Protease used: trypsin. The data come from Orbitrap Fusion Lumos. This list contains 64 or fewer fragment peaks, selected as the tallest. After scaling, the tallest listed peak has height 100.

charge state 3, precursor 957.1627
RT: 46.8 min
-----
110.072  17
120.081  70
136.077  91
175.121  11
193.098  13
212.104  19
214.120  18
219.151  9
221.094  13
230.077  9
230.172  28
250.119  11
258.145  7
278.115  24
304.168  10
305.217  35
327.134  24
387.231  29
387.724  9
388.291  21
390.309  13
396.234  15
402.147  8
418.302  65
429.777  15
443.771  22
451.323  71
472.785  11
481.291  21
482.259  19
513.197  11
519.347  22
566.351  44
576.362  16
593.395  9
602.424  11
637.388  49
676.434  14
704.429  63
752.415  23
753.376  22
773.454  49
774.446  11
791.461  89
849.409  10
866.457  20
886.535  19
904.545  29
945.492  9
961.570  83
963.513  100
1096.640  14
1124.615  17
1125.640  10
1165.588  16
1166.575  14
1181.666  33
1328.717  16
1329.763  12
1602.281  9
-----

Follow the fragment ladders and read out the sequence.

Neutral precursor mass: 2868.466 Da, from m/z 957.1627 at charge 3+.

Beginning at water plus a proton (19.018), read the y ions from the C-terminus:
y1 451.323: +432.305 = K(+304.21)
y2 566.351: +115.028 = D
y3 637.388: +71.037 = A
y4 752.415: +115.027 = D
y5 866.457: +114.042 = N
y6 963.513: +97.056 = P
MH+ minus the last y ion: 1905.96 = residues left unassigned

We read the b series from the N-terminus, starting from a proton (1.007):
b1 418.302: +417.295 = L/I with the terminal +304.21
b2 519.347: +101.045 = T
b3 576.362: +57.015 = G
b4 704.429: +128.067 = Q
b5 791.461: +87.032 = S
b6 904.545: +113.084 = L/I
b7 961.570: +57.025 = G
b9 1181.666: +220.096 = a gap, perhaps G + Y
b10 1328.717: +147.051 = F

From b 1328.717, y 963.513 and the neutral mass: 578.25 = residues left unassigned

From these steps alone: (tmtpro)-LTGQSLG<gap 220.096>F<gap 578.25>PNDADK(tmtpro). L = Leu or Ile.

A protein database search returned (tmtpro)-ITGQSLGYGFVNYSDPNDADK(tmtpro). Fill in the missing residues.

220.096 Da is YG, whose residues add up to 220.085.
578.25 Da is VNYSD, whose residues add up to 578.234.
The peptide's calculated mass is 2868.443 Da.

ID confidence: confident, 99%
Identified fragments: y(1) +K(tmtpro) 451.323, y(2) +D 566.351, y(3) +A 637.388, y(4) +D 752.415, y(5) +N 866.457, y(6) +P 963.513, y(6)(2+) 482.259, b(1) +(tmtpro)-I 418.302, b(2) +T 519.347, b(3) +G 576.362, b(4) +Q 704.429, b(5) +S 791.461, b(6) +L 904.545, b(7) +G 961.570, b(9) +YG 1181.666, b(10) +F 1328.717, y(6)-18 945.492, b(5)-18 773.454, b(5)-17 774.446, b(6)-18 886.535, a(1) 390.309, a(4) 676.434, int(GY-28) 193.098, int(PN) 212.104, int(VN) 214.120, int(GY) 221.094, int(ND) 230.077, int(NY-28) 250.119, int(SLG) 258.145, int(NY) 278.115, int(GFV) 304.168, int(DPN) 327.134, int(PNDAD) 513.197, imm. F 120.081, imm. Y 136.077, tag ion 305.217